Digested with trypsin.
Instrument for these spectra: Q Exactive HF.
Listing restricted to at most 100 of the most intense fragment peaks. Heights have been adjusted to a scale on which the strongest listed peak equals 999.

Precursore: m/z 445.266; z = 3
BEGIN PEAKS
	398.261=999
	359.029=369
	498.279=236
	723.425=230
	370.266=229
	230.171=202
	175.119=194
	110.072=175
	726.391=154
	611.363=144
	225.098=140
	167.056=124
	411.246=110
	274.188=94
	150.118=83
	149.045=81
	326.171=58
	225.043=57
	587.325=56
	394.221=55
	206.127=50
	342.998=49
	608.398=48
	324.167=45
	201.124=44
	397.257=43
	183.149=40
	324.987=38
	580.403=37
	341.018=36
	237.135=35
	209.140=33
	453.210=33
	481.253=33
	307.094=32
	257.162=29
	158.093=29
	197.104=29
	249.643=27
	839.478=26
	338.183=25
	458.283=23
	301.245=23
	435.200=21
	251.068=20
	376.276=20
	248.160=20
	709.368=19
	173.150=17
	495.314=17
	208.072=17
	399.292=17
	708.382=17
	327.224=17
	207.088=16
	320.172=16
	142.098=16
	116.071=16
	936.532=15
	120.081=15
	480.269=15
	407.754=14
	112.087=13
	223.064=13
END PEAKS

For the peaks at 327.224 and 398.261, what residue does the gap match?
Difference 71.037, in line with alanine (A) (residue mass 71.037).

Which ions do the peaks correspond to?
175.119 is y1; 274.188 is y2; 411.246 is y3; 206.127 is y3++; 498.279 is y4; 249.643 is y4++; 611.363 is y5; 726.391 is y6; 839.478 is y7; 936.532 is y8; 327.224 is b1; 398.261 is b2; 495.314 is b3; 608.398 is b4; 723.425 is b5; 158.093 is y1-NH3; 257.162 is y2-NH3; 394.221 is y3-NH3; 480.269 is y4-H2O; 481.253 is y4-NH3; 708.382 is y6-H2O; 709.368 is y6-NH3; 370.266 is a2; 580.403 is a4; 197.104 is internal SH-CO; 201.124 is internal LS; 207.088 is internal SH-H2O; 209.140 is internal HV-CO; 225.098 is internal SH; 237.135 is internal HV; 320.172 is internal LSH-H2O; 324.167 is internal SHV; 326.171 is internal PLD; 338.183 is internal LSH; 453.210 is internal DLSH; 110.072 is Imm-H; 112.087 is Imm-R-NH3; 230.171 is whole tag

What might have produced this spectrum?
{"[TMT6plex]-PAPLDLSHVR": 0.99}